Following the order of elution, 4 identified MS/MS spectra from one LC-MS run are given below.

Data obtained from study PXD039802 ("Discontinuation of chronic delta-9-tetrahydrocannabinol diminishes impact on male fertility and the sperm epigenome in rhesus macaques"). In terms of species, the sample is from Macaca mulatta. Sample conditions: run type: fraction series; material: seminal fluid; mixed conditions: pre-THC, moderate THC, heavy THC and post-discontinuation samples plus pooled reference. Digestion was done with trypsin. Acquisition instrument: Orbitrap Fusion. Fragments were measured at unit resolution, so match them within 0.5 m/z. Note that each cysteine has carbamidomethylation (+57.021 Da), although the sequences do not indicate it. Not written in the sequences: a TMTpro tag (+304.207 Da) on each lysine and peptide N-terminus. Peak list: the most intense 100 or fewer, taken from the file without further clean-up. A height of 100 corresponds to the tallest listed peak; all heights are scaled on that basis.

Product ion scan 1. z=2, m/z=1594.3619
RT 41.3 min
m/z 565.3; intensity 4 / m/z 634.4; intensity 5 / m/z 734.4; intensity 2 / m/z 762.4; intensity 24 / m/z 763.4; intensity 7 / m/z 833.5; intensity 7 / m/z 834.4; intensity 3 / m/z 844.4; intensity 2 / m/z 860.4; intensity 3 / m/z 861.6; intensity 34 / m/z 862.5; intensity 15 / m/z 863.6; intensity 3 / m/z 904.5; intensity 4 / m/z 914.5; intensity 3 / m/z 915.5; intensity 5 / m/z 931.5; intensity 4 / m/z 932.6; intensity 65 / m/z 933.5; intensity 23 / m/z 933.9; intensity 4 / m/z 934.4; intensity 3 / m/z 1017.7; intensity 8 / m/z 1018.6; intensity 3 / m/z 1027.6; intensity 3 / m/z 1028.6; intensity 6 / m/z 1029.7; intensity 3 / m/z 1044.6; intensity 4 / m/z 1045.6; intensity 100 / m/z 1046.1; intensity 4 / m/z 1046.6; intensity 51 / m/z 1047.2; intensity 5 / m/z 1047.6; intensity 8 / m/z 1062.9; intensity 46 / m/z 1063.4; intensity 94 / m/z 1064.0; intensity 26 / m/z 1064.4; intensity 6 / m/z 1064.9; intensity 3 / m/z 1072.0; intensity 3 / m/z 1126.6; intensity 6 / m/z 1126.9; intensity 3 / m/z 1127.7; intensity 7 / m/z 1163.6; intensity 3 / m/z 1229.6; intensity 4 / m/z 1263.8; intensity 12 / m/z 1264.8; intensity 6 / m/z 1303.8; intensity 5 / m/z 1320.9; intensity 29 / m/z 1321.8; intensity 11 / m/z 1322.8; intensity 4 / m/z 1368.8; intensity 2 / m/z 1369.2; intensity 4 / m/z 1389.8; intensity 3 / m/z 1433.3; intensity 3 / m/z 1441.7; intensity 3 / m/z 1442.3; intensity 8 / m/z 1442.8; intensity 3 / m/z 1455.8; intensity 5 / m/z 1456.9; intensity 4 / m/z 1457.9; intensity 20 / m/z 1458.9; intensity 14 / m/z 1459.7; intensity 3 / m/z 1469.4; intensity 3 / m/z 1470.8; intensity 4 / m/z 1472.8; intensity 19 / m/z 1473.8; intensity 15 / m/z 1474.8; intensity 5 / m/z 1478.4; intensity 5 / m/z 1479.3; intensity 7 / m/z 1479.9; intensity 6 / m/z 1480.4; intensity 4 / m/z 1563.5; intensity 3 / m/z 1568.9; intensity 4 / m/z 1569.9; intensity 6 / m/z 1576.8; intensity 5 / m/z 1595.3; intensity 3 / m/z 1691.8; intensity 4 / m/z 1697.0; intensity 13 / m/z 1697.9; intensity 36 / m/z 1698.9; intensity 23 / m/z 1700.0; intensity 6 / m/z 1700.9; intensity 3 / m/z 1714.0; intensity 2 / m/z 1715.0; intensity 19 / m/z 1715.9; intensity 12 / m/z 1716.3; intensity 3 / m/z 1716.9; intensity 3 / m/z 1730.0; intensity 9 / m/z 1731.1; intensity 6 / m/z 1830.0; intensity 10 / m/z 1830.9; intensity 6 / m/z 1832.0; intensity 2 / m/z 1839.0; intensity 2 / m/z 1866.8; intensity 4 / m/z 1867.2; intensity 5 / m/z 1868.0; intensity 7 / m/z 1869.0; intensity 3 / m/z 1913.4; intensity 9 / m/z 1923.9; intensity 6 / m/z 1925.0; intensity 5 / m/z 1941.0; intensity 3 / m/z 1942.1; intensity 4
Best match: SQNQVAIPSQDQEHGHKENK isolated at M+1, probability 0.85
Ions assigned: 565.3 is y_2 | 634.4 is b_3 | 734.4 is a_4 | 762.4 is b_4 | 763.4 is b_4 M+1 | 833.5 is a_5 | 861.6 is b_5 | 862.5 is b_5 M+1 | 904.5 is a_6 | 914.5 is b_6-18 | 932.6 is b_6 | 933.5 is b_6 M+1 | 1017.7 is a_7 | 1027.6 is b_7-18 | 1028.6 is b_7-17 | 1029.7 is b_7-17 M+1 | 1045.6 is b_7 | 1062.9 is y_13-18^2 | 1126.9 is y_4 | 1163.6 is y_15^2 | 1229.6 is b_9 | 1263.8 is y_5 | 1264.8 is y_5 M+1 | 1320.9 is y_6 | 1321.8 is y_6 M+1 | 1455.8 is b_11-17 | 1456.9 is b_11-17 M+1 | 1457.9 is y_7 | 1458.9 is y_7 M+1 | 1472.8 is b_11 | 1473.8 is b_11 M+1 | 1568.9 is y_8-18 | 1569.9 is y_8-17 | 1697.0 is y_9-18 | 1697.9 is y_9-17 | 1698.9 is y_9-17 M+1 | 1715.0 is y_9 | 1715.9 is y_9 M+1 | 1730.0 is b_13 | 1731.1 is b_13 M+1 | 1830.0 is y_10 | 1830.9 is y_10 M+1 | 1839.0 is a_14 | 1923.9 is b_15 | 1925.0 is b_15 M+1

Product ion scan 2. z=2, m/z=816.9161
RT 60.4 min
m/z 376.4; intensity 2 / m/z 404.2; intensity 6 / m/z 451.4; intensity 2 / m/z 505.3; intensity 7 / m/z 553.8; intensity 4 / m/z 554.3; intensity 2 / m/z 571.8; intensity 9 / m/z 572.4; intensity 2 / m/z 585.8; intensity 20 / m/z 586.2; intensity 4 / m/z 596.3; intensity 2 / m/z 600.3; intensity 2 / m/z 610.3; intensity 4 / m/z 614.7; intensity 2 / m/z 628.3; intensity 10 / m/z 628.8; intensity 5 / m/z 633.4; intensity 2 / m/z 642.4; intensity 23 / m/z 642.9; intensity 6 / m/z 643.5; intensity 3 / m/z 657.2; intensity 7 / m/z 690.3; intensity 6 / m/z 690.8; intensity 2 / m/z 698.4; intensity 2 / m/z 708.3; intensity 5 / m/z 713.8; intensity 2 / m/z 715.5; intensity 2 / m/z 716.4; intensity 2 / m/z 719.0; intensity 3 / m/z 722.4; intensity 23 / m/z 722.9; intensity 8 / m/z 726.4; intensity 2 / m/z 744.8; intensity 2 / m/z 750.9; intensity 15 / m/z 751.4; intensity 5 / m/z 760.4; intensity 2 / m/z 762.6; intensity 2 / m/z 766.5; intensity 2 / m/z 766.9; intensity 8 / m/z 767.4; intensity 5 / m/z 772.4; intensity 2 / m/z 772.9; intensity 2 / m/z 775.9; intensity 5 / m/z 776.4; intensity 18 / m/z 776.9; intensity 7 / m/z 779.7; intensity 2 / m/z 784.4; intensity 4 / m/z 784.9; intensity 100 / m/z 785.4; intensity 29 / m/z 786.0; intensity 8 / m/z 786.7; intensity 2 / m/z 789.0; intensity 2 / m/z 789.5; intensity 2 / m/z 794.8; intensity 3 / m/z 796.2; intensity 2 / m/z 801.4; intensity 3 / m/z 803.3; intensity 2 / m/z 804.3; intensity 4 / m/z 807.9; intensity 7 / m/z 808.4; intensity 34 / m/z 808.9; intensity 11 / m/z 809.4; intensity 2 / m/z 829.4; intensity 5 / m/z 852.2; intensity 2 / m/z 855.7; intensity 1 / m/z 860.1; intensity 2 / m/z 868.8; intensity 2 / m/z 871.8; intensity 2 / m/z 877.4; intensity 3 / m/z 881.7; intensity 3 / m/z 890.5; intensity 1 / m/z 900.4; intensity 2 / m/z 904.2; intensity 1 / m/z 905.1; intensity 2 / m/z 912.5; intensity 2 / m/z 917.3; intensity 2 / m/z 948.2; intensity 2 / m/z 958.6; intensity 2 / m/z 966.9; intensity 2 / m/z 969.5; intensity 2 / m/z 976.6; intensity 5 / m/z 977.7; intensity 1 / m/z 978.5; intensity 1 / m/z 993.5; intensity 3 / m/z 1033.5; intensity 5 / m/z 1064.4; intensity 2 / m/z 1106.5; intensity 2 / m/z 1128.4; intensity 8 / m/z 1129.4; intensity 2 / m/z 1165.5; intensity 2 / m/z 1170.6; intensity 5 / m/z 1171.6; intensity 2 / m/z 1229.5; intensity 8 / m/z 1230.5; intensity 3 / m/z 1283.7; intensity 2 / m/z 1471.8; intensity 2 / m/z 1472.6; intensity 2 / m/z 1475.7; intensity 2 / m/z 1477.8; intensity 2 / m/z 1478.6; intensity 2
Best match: VTPNLM(ox)GHLCGN, probability 0.99
Ions assigned: 404.2 is b_1 | 505.3 is b_2 | 585.8 is b_8^2 | 600.3 is y_5 | 642.4 is b_9^2 | 657.2 is y_6 | 716.4 is b_4 | 722.4 is b_10^2 | 750.9 is b_11^2 | 801.4 is a_5 | 804.3 is y_7 | 807.9 is parent-18^2 | 829.4 is b_5 | 900.4 is y_8-17 | 976.6 is b_6 | 977.7 is b_6 M+1 | 1033.5 is b_7 | 1128.4 is y_10 | 1129.4 is y_10 M+1 | 1170.6 is b_8 | 1171.6 is b_8 M+1 | 1229.5 is y_11 | 1230.5 is y_11 M+1 | 1283.7 is b_9

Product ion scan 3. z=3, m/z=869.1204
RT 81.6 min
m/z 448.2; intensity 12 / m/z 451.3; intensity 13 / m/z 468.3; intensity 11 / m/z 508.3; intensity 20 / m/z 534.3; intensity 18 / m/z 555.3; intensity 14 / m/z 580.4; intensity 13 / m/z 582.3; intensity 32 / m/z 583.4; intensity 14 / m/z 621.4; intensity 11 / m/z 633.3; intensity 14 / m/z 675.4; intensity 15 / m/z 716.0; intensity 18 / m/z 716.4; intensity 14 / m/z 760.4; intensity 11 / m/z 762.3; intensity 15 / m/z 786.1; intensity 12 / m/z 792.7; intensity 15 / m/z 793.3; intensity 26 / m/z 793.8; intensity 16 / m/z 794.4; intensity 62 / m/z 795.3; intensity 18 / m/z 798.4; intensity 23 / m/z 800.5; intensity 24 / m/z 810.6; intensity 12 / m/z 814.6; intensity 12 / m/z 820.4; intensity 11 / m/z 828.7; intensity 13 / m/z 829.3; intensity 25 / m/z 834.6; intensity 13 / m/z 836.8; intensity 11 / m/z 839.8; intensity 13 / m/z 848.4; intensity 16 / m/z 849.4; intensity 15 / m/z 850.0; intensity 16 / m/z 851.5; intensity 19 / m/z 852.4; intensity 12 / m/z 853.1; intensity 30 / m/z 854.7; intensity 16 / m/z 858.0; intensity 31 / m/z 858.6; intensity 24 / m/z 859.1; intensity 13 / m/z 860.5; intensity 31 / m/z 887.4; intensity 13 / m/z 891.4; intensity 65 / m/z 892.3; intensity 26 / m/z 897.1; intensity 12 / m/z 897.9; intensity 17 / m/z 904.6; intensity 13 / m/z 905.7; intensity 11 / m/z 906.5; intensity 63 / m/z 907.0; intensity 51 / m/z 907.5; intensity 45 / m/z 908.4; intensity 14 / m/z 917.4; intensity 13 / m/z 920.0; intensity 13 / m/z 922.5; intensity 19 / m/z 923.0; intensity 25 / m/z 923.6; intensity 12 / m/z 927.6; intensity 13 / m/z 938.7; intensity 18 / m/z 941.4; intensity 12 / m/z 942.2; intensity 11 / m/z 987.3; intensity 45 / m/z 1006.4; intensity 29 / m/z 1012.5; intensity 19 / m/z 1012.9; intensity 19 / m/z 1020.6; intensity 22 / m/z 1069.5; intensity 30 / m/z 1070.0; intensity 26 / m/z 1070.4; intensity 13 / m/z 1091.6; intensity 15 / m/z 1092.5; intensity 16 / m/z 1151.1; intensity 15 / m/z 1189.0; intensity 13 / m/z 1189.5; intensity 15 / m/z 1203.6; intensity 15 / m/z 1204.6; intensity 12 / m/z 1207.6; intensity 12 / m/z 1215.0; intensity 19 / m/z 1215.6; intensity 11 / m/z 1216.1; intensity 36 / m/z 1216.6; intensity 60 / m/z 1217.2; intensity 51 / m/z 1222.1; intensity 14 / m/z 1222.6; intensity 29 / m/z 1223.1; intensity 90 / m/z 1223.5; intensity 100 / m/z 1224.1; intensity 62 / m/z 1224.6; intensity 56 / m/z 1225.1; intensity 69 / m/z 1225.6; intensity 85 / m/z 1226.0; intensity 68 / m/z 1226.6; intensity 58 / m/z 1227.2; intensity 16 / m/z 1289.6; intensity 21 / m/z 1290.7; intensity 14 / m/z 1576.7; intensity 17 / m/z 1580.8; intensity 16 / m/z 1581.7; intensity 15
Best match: YNPDIIFKDEENTGADR, probability 0.99
Ions assigned: 468.3 is b_1 | 582.3 is b_2 | 583.4 is b_2 M+1 | 633.3 is y_6 | 762.3 is y_7 | 793.3 is y_11^2 | 794.4 is b_4 | 795.3 is b_4 M+1 | 800.5 is b_8^2 | 850.0 is y_12^2 | 858.0 is b_9^2 | 891.4 is y_8 | 892.3 is y_8 M+1 | 906.5 is y_13^2 | 923.0 is b_10^2 | 987.3 is b_11^2 | 1006.4 is y_9 | 1012.5 is y_15^2 | 1020.6 is b_6 | 1069.5 is y_16^2 | 1216.6 is b_16^2

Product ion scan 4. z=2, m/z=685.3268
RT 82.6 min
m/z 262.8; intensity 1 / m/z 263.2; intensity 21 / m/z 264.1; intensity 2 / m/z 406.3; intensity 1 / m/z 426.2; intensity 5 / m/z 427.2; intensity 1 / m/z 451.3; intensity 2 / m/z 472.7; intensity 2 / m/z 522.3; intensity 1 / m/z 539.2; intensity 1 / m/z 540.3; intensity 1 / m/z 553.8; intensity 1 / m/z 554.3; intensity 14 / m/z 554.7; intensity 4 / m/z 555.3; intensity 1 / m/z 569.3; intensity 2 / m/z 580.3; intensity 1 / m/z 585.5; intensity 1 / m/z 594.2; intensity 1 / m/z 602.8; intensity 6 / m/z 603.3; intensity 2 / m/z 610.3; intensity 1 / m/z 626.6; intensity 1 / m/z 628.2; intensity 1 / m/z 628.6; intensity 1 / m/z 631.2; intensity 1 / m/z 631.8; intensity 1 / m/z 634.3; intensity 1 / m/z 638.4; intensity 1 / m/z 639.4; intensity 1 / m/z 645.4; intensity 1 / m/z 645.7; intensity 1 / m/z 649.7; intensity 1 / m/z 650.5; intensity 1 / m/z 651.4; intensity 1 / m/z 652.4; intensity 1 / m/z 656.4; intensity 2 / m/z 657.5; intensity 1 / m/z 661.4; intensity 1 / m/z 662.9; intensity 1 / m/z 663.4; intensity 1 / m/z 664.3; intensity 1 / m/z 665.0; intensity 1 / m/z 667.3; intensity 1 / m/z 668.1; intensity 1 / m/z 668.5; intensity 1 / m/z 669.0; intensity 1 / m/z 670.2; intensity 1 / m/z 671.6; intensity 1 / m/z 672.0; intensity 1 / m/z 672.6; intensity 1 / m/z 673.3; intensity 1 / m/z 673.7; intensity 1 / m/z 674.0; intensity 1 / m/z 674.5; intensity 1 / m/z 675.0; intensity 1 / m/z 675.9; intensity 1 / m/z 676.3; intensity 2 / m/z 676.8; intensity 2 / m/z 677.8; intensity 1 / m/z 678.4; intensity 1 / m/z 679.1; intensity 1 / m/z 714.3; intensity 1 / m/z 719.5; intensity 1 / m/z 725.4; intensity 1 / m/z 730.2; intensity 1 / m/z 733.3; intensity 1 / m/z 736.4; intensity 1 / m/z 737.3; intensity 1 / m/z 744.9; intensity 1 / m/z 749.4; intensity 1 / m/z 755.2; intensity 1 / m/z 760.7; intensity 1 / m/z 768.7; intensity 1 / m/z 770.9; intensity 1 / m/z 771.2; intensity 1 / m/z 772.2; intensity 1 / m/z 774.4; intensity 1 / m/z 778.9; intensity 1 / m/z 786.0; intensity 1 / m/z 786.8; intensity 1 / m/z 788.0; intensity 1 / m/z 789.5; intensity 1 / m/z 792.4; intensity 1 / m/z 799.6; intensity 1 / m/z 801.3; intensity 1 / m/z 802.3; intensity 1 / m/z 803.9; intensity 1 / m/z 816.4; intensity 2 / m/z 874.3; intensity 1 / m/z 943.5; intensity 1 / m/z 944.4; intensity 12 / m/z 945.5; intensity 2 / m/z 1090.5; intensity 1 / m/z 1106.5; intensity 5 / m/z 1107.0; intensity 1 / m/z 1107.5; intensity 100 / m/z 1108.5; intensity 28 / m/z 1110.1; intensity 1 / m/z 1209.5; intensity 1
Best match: TYSCQYPF, probability 0.99
Ions assigned: 263.2 is y_2 | 426.2 is y_3 | 427.2 is y_3 M+1 | 554.3 is y_4 | 676.3 is parent-18^2 | 944.4 is b_5 | 945.5 is b_5 M+1 | 1107.5 is b_6 | 1108.5 is b_6 M+1